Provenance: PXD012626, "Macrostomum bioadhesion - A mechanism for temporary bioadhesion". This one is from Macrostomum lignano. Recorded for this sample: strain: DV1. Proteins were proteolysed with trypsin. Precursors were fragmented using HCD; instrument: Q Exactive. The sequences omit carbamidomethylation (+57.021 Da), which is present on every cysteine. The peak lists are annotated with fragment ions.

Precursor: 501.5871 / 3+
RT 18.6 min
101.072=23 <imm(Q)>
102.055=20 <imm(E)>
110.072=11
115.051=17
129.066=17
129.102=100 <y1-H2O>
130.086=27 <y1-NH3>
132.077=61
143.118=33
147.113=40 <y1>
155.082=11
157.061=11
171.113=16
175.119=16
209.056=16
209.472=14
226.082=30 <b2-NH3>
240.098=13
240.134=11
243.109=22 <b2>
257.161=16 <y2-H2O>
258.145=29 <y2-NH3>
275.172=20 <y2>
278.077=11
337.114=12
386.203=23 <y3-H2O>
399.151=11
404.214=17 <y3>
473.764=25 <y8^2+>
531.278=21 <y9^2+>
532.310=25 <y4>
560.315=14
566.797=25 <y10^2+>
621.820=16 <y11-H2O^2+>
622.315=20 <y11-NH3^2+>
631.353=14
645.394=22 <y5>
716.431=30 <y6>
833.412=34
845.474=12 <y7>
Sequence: NQQADTEALKEQK
Chance of being right: 99%
Precursor error: +1.5 ppm
Explained intensity: 62%
Backbone bonds with an ion: 11 of 12
Observed mass: 1501.739 Da
Order not fixed by the main ion series: N1-Q2